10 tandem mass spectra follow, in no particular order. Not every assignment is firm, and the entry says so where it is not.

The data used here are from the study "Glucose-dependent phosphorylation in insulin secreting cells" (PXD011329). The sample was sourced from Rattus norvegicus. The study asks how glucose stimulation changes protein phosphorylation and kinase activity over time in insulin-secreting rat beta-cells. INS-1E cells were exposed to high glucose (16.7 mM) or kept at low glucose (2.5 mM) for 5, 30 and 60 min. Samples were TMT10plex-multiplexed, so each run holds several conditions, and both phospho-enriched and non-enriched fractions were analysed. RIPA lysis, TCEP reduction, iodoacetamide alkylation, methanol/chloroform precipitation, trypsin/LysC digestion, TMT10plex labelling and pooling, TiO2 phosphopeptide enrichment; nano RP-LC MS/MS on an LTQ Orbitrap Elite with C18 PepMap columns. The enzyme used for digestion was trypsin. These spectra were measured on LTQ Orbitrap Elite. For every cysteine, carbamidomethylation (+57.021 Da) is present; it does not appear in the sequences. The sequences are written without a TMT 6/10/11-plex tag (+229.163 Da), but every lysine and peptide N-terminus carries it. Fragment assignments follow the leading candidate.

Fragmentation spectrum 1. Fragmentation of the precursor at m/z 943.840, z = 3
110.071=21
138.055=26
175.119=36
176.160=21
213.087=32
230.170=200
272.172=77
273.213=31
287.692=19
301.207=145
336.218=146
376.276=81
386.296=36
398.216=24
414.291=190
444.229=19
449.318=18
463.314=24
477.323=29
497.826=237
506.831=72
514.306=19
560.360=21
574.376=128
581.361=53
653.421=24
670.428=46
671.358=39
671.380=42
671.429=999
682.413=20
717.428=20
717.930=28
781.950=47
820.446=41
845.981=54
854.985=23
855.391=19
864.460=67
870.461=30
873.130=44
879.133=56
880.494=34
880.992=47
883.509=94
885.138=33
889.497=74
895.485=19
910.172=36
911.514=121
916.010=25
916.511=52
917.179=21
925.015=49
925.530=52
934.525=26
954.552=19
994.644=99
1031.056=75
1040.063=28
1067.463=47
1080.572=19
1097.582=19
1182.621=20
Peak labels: y1 (376.276) | y2 (477.323) | y3 (574.376) | y3++ (287.692) | y4 (671.429) | y4++ (336.218) | y6 (883.509) | y7 (954.552) | b1 (301.207) | b2 (414.291) | b5++ (463.314) | y4-H2O (653.421) | b6-H3PO4 (994.644) | b6-H3PO4++ (497.826) | b11-H3PO4++ (717.428) | b12-H3PO4++ (781.950) | b13-H3PO4++ (845.981) | b14-H3PO4++ (889.497) | b15-H3PO4++ (925.015) | b17-H3PO4++ (1031.056) | a1 (273.213) | a2 (386.296) | internal-PD (213.087) | cleaved tag (230.170) | b11-H3PO4++ M+1 (717.930)
Shortlist: {"ALPGKS[Phospho]PPSSAEQSAPDPPTK": "very likely, 85%", "ALPGKSPPSS[Phospho]AEQSAPDPPTK": "long shot, 10%", "ALPGKSPPS[Phospho]SAEQSAPDPPTK": "long shot, 5%"}
Explained intensity: 67%

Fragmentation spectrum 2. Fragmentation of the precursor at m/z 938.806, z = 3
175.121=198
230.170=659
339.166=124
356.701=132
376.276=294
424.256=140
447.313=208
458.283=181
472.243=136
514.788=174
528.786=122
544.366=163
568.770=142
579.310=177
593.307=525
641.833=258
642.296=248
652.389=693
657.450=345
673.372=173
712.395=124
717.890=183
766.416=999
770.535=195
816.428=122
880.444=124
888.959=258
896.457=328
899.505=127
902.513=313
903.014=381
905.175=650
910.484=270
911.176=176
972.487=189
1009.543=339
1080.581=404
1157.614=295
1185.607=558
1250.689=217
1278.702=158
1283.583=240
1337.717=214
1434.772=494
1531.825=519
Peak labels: y1 (175.121) | y6 (652.389) | y8 (896.457) | y9 (1009.543) | y10 (1080.581) | y12 (1250.689) | y13 (1337.717) | y14 (1434.772) | y14++ (717.890) | y15 (1531.825) | y15++ (766.416) | b9 (1283.583) | b9++ (642.296) | b4-H3PO4 (712.395) | b4-H3PO4++ (356.701) | b7-H3PO4++ (472.243) | b8-H3PO4++ (528.786) | b8-H2O++ (568.770) | b9-H3PO4 (1185.607) | b9-H3PO4++ (593.307) | b10-H3PO4++ (641.833) | internal-PPSG (339.166) | cleaved tag (230.170)
Shortlist: {"RQES[Phospho]GSSLEPPSGLALEDGAHVLR": "very likely, 85%", "RQESGSS[Phospho]LEPPSGLALEDGAHVLR": "long shot, 10%"}
Explained intensity: 61% | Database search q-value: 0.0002

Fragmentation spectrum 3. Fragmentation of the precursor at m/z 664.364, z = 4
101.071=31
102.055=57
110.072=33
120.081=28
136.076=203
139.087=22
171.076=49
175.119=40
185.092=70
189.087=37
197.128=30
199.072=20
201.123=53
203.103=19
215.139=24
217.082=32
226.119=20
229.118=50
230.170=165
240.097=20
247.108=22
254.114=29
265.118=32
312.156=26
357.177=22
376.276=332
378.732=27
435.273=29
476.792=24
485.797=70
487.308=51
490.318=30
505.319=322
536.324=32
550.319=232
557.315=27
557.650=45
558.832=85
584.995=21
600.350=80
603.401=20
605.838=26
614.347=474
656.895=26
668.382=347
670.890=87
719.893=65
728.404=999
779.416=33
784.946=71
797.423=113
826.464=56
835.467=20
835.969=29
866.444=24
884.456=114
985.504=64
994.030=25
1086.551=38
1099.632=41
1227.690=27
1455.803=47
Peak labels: y1 (376.276) | y2 (505.319) | y3 (668.382) | y4 (797.423) | y5 (884.456) | y6 (985.504) | y7 (1086.551) | b4++ (378.732) | b5++ (435.273) | b6++ (485.797) | b7 (1099.632) | b7++ (550.319) | b8 (1227.690) | b8++ (614.347) | b9++ (670.890) | b10 (1455.803) | b10++ (728.404) | b11++ (784.946) | b12++ (835.467) | b15++ (994.030) | y2-H2O (487.308) | y4-H2O (779.416) | y5-H2O (866.444) | b6-H2O++ (476.792) | b8-NH3++ (605.838) | b10-NH3++ (719.893) | b12-H2O++ (826.464) | internal-TS-H2O (171.076) | internal-TT-H2O (185.092) | internal-TS (189.087) | internal-IT-H2O (197.128) | internal-SE-H2O (199.072) | internal-LD-CO (201.123) | internal-TT (203.103) | internal-IT (215.139) | internal-SE (217.082) | internal-LD (229.118) | internal-QLD (357.177) | immonium Q (101.071) | immonium E (102.055) | immonium Y (136.076) | cleaved tag (230.170) | b12++ M+1 (835.969)
Shortlist: {"RIQEITEQLDITTSEYEK": "near certain, 99%"}
Explained intensity: 88% | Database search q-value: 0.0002

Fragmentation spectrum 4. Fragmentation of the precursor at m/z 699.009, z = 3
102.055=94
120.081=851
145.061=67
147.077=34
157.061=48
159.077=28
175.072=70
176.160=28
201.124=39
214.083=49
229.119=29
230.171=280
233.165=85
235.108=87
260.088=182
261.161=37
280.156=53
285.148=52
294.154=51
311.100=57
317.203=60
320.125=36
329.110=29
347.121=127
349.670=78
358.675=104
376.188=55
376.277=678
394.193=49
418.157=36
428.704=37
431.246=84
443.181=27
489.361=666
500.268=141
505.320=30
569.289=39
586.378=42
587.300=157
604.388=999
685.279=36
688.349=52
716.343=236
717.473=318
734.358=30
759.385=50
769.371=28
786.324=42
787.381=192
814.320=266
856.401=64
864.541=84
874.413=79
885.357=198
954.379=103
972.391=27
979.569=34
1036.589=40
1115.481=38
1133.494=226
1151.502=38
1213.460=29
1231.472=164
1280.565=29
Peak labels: y1 (376.277) | y2 (489.361) | y3 (604.388) | y4 (717.473) | y5 (864.541) | y6 (979.569) | y7 (1036.589) | b1 (317.203) | b2 (431.246) | b4 (685.279) | b5 (814.320) | b6 (885.357) | b7 (972.391) | b10 (1231.472) | y3-H2O (586.378) | b3-H3PO4 (500.268) | b4-H3PO4 (587.300) | b5-H3PO4 (716.343) | b6-H3PO4 (787.381) | b7-H3PO4 (874.413) | b7-H2O (954.379) | b10-H3PO4 (1133.494) | b10-H2O (1213.460) | b11-H3PO4 (1280.565) | a5 (786.324) | internal-SG (145.061) | internal-SS-CO (147.077) | internal-SS-H2O (157.061) | internal-AS (159.077) | internal-SS (175.072) | internal-LD-CO (201.124) | internal-LD (229.119) | internal-FL-CO (233.165) | internal-SGD (260.088) | internal-FL (261.161) | internal-GDF (320.125) | internal-SSGD (347.121) | internal-DFL (376.188) | immonium E (102.055) | immonium F (120.081) | cleaved tag (230.171)
Shortlist: {"SNS[Phospho]SEASSGDFLDLK": "very likely, 90%", "SNSS[Phospho]EASSGDFLDLK": "long shot, 10%"}
Explained intensity: 86%

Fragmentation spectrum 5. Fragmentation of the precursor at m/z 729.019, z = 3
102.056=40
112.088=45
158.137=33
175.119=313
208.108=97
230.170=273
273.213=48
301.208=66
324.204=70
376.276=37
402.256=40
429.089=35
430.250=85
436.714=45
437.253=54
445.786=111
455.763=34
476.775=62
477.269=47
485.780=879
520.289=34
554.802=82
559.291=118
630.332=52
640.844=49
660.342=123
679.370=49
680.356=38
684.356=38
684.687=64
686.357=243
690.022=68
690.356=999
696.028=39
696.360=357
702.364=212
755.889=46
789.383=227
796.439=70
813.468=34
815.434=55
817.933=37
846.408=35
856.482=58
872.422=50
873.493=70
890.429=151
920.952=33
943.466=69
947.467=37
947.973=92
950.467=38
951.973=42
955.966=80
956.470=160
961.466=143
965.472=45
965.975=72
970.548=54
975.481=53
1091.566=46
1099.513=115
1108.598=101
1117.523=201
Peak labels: y1 (175.119) | y3++ (324.204) | y5 (873.493) | y5++ (437.253) | y6 (970.548) | y6++ (485.780) | b1 (301.208) | b2 (430.250) | b3 (559.291) | b4 (660.342) | b5 (789.383) | b6 (890.429) | b7 (961.466) | y5-NH3 (856.482) | y6-H2O++ (476.775) | y6-NH3++ (477.269) | y7-H3PO4++ (520.289) | b6-H2O (872.422) | b7-H2O (943.466) | b9-H3PO4 (1117.523) | a1 (273.213) | a2 (402.256) | parent-H3PO4+++ (696.360) | internal-PPEKD (796.439) | immonium E (102.056) | immonium R-NH3 (112.088) | cleaved tag (230.170)
Shortlist: {"AEETETASS[Phospho]PPEKDR": "near certain, 98%"}
Explained intensity: 52%

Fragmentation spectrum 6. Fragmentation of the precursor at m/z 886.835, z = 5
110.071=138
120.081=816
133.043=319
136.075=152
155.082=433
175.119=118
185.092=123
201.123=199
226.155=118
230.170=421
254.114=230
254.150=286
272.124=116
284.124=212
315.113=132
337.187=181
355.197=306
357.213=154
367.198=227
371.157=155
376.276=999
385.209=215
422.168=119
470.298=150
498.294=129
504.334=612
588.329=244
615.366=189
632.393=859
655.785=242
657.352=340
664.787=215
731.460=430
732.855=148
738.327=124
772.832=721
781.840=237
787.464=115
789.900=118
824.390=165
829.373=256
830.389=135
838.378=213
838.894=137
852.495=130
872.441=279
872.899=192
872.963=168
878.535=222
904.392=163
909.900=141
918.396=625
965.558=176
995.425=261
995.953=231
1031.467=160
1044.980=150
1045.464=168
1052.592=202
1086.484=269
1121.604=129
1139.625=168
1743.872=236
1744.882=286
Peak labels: y1 (376.276) | y2 (504.334) | y3 (632.393) | y4 (731.460) | y5 (878.535) | y6 (965.558) | y7 (1052.592) | y8 (1139.625) | y14 (1743.872) | y14++ (872.441) | b3 (588.329) | b11++ (664.787) | b12++ (738.327) | b13++ (781.840) | b14++ (838.378) | b15++ (918.396) | b17++ (995.425) | y3-NH3 (615.366) | b4-H3PO4 (657.352) | b11-H2O++ (655.785) | b13-H3PO4++ (732.855) | b13-H2O++ (772.832) | b14-H2O++ (829.373) | b19-H2O++ (1086.484) | internal-PG (155.082) | internal-PS (185.092) | internal-SL (201.123) | internal-PSS-H2O (254.114) | internal-PGV (254.150) | internal-PSS (272.124) | internal-PGE (284.124) | internal-CPG (315.113) | internal-PGVT (355.197) | internal-PGES (371.157) | internal-VTPS (385.209) | internal-PSSIL (498.294) | immonium F (120.081) | immonium C(cam) (133.043) | cleaved tag (230.170) | y14 M+1 (1744.882)
Shortlist: {"SRDS[Phospho]PTGSSGSFSLCPGVTPSSILPGESSFSSSFVQQK": "long shot, 35%", "SRDSPTGSS[Phospho]GSFSLCPGVTPSSILPGESSFSSSFVQQK": "long shot, 20%", "SRDSPTGS[Phospho]SGSFSLCPGVTPSSILPGESSFSSSFVQQK": "long shot, 15%", "SRDSPTGSSGS[Phospho]FSLCPGVTPSSILPGESSFSSSFVQQK": "long shot, 15%", "something unlisted": "long shot, 15%"}

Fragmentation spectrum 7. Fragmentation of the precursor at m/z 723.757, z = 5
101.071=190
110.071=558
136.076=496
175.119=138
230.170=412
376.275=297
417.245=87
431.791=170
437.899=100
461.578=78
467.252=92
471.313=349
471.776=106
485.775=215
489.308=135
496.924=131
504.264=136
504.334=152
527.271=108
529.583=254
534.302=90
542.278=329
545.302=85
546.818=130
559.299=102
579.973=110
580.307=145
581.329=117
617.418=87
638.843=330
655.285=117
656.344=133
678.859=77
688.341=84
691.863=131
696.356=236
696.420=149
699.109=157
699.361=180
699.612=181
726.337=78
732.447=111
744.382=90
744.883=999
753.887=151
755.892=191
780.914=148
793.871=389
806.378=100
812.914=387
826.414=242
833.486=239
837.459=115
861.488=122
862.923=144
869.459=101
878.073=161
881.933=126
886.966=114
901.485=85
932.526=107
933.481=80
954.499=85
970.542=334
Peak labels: y1 (376.275) | y3++ (431.791) | y4++ (489.308) | y5++ (546.818) | y9++ (793.871) | y9+++ (529.583) | b3 (471.313) | b5 (696.420) | b6 (833.486) | b6++ (417.245) | b7 (970.542) | b7++ (485.775) | b8++ (534.302) | b10++ (656.344) | b10+++ (437.899) | b11++ (691.863) | b11+++ (461.578) | b12++ (755.892) | b12+++ (504.264) | b13++ (812.914) | b13+++ (542.278) | b14++ (869.459) | b14+++ (579.973) | b15++ (933.481) | y6-H3PO4++ (581.329) | y7-H3PO4++ (638.843) | y8-H3PO4++ (696.356) | y9-H3PO4++ (744.883) | y10-H3PO4++ (826.414) | internal-PPM[Oxidation]AQN (655.285) | immonium Q (101.071) | immonium H (110.071) | immonium Y (136.076) | cleaved tag (230.170) | b14+++ M+1 (580.307)
Shortlist: {"AGIPQHHPPM[Oxidation]AQNLQYPDDS[Phospho]DDEKK": "near certain, 99%"}
Explained intensity: 71% | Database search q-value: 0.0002

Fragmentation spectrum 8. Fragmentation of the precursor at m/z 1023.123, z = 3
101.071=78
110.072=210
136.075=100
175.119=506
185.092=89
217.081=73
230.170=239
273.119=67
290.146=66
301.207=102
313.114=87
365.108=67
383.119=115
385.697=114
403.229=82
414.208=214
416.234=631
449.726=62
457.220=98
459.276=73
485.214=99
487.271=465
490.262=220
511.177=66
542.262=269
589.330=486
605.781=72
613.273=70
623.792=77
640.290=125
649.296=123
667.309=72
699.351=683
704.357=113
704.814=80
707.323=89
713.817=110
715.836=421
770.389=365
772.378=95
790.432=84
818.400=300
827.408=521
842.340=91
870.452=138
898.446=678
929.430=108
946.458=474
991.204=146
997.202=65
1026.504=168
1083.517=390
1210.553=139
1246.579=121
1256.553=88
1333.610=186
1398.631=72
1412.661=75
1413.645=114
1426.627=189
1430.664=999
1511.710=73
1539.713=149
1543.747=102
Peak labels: y1 (175.119) | y2 (290.146) | y3 (403.229) | y4 (490.262) | y5 (589.330) | y6 (704.357) | y7 (818.400) | y8 (946.458) | y9 (1083.517) | y9++ (542.262) | y10 (1246.579) | y10++ (623.792) | y11 (1333.610) | y11++ (667.309) | y12 (1430.664) | y12++ (715.836) | y13 (1543.747) | y13++ (772.378) | b1 (301.207) | b2 (416.234) | b3 (487.271) | b5 (699.351) | b6 (770.389) | b7 (827.408) | b8 (898.446) | b9 (1026.504) | y2-NH3 (273.119) | y8-NH3 (929.430) | y12-H2O (1412.661) | y12-NH3 (1413.645) | y12-NH3++ (707.323) | b11-H3PO4 (1210.553) | b13-H3PO4 (1426.627) | b14-H3PO4 (1539.713) | a3 (459.276) | a8 (870.452) | internal-PS (185.092) | internal-SE (217.081) | internal-PSYH (485.214) | internal-PSYHQ (613.273) | immonium Q (101.071) | immonium H (110.072) | immonium Y (136.075) | cleaved tag (230.170)
Shortlist: {"ADAPDAGAQS[Phospho]DSELPSYHQNDVSLDR": "likely, 80%", "ADAPDAGAQSDS[Phospho]ELPSYHQNDVSLDR": "long shot, 20%"}

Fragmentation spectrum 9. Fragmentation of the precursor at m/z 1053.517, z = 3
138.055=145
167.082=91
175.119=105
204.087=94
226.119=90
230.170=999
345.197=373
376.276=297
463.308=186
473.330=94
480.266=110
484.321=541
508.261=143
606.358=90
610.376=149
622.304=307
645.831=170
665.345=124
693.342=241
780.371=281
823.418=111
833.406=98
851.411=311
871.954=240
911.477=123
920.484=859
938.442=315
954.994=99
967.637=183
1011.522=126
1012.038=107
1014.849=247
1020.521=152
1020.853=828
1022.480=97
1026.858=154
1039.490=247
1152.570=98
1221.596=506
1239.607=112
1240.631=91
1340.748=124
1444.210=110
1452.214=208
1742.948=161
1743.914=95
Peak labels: y1 (376.276) | y2 (463.308) | y3 (610.376) | y4 (967.637) | y4++ (484.321) | y6++ (606.358) | y7 (1340.748) | y11++ (871.954) | y12++ (920.484) | b1 (345.197) | b2 (508.261) | b3 (622.304) | b4 (693.342) | b5 (780.371) | b6 (851.411) | b7 (938.442) | b8 (1039.490) | b9 (1152.570) | y12-H2O++ (911.477) | y13-H3PO4++ (954.994) | b6-H2O (833.406) | b10-H3PO4 (1221.596) | a2 (480.266) | a4 (665.345) | a6 (823.418) | parent-H3PO4+++ (1020.853) | cleaved tag (230.170)
Shortlist: {"DYNASASTIS[Phospho]PPSSMEEDKFSK": "very likely, 95%"}
Explained intensity: 77% | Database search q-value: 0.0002

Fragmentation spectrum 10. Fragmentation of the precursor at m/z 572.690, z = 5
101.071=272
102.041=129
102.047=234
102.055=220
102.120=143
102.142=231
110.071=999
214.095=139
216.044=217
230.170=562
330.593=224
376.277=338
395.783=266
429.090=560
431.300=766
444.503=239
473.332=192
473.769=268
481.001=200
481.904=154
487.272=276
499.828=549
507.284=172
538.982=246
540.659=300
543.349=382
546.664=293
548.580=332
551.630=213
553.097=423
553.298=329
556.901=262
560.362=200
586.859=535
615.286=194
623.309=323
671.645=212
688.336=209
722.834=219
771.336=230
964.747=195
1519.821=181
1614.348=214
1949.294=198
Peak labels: y1 (376.277) | y3++ (395.783) | y4++ (431.300) | y5++ (499.828) | y6++ (543.349) | y7++ (586.859) | b4++ (473.769) | b7-H3PO4++ (623.309) | b9-H2O++ (771.336) | parent-H3PO4^5 (553.097) | immonium Q (101.071) | immonium E (102.055) | immonium H (110.071) | cleaved tag (230.170) | parent-H3PO4^5 M+1 (553.298)
Shortlist: {"KDEDS[Phospho]DDESQSSHAGKK": "very likely, 90%", "KDEDSDDES[Phospho]QSSHAGKK": "long shot, 5%"}
Explained intensity: 50% | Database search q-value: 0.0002